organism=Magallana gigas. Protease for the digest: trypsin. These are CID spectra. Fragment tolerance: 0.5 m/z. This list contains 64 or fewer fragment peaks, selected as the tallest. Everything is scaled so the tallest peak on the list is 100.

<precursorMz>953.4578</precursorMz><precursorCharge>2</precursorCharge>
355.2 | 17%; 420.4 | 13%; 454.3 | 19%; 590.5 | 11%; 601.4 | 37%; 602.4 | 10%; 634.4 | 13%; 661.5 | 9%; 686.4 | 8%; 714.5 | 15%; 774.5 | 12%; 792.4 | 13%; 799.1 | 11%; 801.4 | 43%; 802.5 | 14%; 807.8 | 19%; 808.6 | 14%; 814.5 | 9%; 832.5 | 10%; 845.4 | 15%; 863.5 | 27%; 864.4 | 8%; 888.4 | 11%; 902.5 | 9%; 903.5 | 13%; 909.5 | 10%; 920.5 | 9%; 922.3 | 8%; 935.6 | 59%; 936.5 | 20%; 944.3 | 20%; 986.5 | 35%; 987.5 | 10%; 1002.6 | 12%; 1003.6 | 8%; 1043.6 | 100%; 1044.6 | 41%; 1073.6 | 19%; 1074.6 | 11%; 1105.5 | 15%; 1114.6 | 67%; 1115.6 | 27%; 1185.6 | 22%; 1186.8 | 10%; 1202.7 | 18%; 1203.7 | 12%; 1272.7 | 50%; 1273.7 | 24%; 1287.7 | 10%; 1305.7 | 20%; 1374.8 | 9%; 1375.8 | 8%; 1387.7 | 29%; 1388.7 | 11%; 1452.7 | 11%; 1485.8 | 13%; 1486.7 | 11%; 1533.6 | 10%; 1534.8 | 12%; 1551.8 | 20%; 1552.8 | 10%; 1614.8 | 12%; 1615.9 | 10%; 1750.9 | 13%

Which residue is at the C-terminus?
Histidine, symbol H.

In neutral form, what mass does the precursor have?
Using (m/z − 1.00728) × 2, the mass is 1904.901 Da.

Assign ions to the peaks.
355.2 y3 +AQH, 454.3 y4 +V, 601.4 y5 +F, 714.5 y6 +L, 801.4 y7 +S, 986.5 y9 +GQ, 1043.6 y10 +G, 1114.6 y11 +A, 1185.6 y12 +A, 1272.7 y13 +S, 1387.7 y14 +D, 1614.8 y17 +GGL, 634.4 b6, 792.4 b8 +SA, 863.5 b9 +A, 920.5 b10 +G, 1105.5 b12 +GQ, 1305.7 b14 +SL, 1452.7 b15 +F, 1551.8 b16 +V, 1750.9 b18 +AQ, 845.4 b9-18, 902.5 b10-18, 903.5 b10-17, 1287.7 b14-18, 1534.8 b16-17, 602.4 y5 isotope, 802.5 y7 isotope, 864.4 b9 isotope, 987.5 y9 isotope, 1044.6 y10 isotope, 1115.6 y11 isotope, 1186.8 y12 isotope, 1273.7 y13 isotope, 1388.7 y14 isotope, 1552.8 b16 isotope, 1615.9 y17 isotope

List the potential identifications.
YQGGLDSAAGGQSLFVAQH [confident]

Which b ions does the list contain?
b6, b8, b9, b10, b12, b14, b15, b16 and b18.

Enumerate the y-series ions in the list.
y3, y4, y5, y6, y7, y9, y10, y11, y12, y13, y14 and y17.

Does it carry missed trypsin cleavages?
None present.